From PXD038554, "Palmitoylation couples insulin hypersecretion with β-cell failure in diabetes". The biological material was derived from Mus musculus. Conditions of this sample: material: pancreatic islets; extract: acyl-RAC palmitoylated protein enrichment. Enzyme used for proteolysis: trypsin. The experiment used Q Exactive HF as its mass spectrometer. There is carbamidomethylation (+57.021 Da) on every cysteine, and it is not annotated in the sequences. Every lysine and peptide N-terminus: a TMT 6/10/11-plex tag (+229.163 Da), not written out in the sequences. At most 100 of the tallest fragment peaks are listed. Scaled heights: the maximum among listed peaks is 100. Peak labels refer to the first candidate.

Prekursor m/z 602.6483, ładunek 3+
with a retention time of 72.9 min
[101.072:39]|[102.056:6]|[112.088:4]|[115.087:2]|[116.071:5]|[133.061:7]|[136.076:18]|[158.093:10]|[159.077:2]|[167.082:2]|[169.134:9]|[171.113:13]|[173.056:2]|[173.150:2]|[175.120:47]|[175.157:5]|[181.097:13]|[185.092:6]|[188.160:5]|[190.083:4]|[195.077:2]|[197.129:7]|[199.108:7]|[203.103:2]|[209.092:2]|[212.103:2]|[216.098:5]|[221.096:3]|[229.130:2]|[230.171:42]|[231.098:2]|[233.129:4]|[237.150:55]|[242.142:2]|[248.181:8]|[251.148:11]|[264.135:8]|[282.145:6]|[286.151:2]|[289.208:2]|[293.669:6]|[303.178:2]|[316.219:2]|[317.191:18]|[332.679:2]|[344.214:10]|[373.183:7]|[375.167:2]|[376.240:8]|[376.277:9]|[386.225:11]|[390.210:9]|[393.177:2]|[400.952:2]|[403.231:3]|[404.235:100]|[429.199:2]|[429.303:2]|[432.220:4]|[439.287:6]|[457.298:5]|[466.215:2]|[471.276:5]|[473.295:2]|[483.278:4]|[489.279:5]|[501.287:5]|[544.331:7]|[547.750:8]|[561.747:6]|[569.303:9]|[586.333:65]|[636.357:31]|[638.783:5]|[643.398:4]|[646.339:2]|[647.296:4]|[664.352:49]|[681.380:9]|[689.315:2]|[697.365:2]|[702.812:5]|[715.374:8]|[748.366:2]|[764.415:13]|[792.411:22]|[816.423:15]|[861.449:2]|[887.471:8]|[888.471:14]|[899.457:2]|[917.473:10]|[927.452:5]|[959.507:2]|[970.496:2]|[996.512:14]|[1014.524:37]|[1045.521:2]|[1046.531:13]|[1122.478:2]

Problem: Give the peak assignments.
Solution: {"y1 +R": 175.120, "y2 +Q": 303.178, "y3 +S": 390.210, "y4 +V": 489.279, "y5 +P": 586.333, "y5^2+": 293.669, "y6 +E": 715.374, "y7 +T": 816.423, "y8 +T": 917.473, "y9 +P": 1014.524, "b2 +SS": 404.235, "b3 +P": 501.287, "b4 +Y": 664.352, "b5 +Q": 792.411, "y1-17": 158.093, "y2-17": 286.151, "y3-17": 373.183, "y5-17": 569.303, "y6-18": 697.365, "y8-18": 899.457, "y9-18": 996.512, "b2-18": 386.225, "b3-18": 483.278, "b4-18": 646.339, "a1": 289.208, "a2": 376.240, "a3": 473.295, "a4": 636.357, "a5": 764.415, "internal-SP-18": 167.082, "internal-PV-28": 169.134, "internal-PT-28": 171.113, "internal-PT-18": 181.097, "internal-SP": 185.092, "internal-PV": 197.129, "internal-PT": 199.108, "internal-TT": 203.103, "internal-SQ": 216.098, "internal-TE": 231.098, "internal-PTTE": 429.199, "immonium Q": 101.072, "immonium E": 102.056, "immonium R-17": 112.088, "immonium Y": 136.076, "intact tag": 230.171}

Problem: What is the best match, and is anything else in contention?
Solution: SSPYQPTTEPVSQR (confidence 0.99)